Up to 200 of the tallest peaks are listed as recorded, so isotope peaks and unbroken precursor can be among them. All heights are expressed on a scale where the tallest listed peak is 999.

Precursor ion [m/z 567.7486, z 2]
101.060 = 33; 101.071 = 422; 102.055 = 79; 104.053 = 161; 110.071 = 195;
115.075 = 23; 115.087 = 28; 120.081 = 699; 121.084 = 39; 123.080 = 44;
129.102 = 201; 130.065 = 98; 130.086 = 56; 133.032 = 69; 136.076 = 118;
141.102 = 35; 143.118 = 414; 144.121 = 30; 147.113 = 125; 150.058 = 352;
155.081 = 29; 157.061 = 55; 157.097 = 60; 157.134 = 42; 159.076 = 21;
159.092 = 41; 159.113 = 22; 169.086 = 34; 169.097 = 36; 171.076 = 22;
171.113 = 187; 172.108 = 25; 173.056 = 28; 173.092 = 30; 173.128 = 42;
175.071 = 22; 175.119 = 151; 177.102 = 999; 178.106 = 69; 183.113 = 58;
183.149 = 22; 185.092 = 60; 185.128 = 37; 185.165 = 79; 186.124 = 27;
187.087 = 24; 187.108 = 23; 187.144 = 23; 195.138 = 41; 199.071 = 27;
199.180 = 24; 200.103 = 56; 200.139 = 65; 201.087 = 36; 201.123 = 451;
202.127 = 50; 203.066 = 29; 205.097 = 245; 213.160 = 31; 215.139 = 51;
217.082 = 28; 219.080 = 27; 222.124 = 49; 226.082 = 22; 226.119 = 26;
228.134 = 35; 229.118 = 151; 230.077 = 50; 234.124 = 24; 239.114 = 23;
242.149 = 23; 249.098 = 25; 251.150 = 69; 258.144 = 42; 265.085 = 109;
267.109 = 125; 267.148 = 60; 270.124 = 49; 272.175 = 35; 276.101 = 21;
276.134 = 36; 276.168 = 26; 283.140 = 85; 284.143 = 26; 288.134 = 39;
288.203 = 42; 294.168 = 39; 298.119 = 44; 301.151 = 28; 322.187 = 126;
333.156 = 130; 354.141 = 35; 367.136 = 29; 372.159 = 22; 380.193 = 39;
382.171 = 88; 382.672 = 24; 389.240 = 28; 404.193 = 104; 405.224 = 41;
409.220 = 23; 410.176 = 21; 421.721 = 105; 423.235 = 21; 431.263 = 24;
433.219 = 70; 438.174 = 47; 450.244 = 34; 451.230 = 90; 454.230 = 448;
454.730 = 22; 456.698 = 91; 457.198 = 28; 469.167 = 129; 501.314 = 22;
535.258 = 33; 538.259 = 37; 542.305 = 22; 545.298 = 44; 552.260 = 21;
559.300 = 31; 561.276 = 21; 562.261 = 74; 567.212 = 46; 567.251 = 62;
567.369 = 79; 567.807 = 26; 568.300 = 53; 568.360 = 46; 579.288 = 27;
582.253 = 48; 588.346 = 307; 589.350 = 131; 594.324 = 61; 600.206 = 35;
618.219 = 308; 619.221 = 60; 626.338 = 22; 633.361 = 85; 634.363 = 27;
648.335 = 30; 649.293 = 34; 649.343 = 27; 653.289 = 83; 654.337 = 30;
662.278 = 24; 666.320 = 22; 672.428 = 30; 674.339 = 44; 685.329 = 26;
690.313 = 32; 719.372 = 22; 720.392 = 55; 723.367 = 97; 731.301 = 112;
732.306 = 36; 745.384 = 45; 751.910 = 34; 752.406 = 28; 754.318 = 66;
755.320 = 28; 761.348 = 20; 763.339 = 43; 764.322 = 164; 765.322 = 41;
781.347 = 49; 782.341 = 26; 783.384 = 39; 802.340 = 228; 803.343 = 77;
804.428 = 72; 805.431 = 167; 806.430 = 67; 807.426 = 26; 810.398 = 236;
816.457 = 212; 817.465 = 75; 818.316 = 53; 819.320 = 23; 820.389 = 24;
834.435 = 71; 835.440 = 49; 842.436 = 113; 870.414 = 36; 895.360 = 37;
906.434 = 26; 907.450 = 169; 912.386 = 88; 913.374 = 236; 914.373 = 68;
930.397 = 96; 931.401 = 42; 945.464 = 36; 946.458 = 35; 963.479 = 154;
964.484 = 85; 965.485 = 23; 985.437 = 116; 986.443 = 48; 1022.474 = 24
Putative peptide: GFQAIHESDM - secure, 99%
Elemental formula: C48H71N13O17S | Theoretical neutral mass: 1133.4812 Da | Cleavages seen: 8 of 9 | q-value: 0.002 | Cleavage: one end was not made by the enzyme
Fragment annotation:
m/z 101.071: Imm-Q
m/z 102.055: Imm-E
m/z 104.053: Imm-M
m/z 110.071: Imm-H
m/z 120.081: Imm-F
m/z 121.084: Imm-F isotope
m/z 150.058: y(1)
m/z 177.102: a(2)
m/z 178.106: a(2) isotope
m/z 187.087: b(2)-H2O
m/z 205.097: b(2)
m/z 265.085: y(2)
m/z 322.187: internal AIH
m/z 333.156: b(3)
m/z 354.141: internal HES
m/z 380.193: internal IHE
m/z 404.193: b(4)
m/z 450.244: internal QAIH
m/z 451.230: internal AIHE
m/z 456.698: y(8)-H2O^2
m/z 457.198: y(8)-H2O^2 isotope
m/z 469.167: internal HESD
m/z 600.206: y(5)-H2O
m/z 618.219: y(5)
m/z 619.221: y(5) isotope
m/z 626.338: a(6)
m/z 654.337: b(6)
m/z 731.301: y(6)
m/z 732.306: y(6) isotope
m/z 783.384: b(7)
m/z 802.340: y(7)
m/z 803.343: y(7) isotope
m/z 870.414: b(8)
m/z 912.386: y(8)-H2O
m/z 913.374: y(8)-NH3
m/z 914.373: y(8)-NH3 isotope
m/z 930.397: y(8)
m/z 931.401: y(8) isotope
m/z 985.437: b(9)
m/z 986.443: b(9) isotope

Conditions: Digestion protease: trypsin. Measured on Orbitrap Exploris 480 (HCD).